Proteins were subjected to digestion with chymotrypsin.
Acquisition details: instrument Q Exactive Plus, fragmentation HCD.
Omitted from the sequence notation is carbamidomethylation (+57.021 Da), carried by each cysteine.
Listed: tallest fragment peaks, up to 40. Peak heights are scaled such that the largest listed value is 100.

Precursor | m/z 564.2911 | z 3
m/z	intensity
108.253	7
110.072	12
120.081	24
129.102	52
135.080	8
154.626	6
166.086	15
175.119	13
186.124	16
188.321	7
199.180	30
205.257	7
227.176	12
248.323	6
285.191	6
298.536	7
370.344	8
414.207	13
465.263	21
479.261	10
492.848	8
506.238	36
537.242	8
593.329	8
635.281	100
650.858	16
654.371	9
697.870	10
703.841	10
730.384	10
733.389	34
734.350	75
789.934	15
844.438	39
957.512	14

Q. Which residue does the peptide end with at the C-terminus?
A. It is arginine (R).

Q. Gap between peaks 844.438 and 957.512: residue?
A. With a residue mass of 113.084, leucine or isoleucine (L/I) matches the gap of 113.074.

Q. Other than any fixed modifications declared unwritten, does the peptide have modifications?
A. No, there is none to report.

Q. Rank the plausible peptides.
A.
1) GKVKEGMNIVEAMER | 99%

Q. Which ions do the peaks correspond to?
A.
635.281  y5
734.350  y6
844.438  b8
506.238  y4
186.124  b2
957.512  b9
175.119  y1
414.207  b8-NH3^2+
479.261  b9^2+
730.384  b7
703.841  y12^2+
285.191  b3

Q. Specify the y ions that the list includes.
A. y1, y4, y5, y6 and y12.

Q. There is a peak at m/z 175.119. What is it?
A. The signal at m/z 175.119 corresponds to y1, namely the last residue (R), charge 1+.

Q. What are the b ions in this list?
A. b2, b3, b7, b8 and b9.

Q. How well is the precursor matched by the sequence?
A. The calculated m/z comes out at 564.2920, for an error of -1.6 ppm.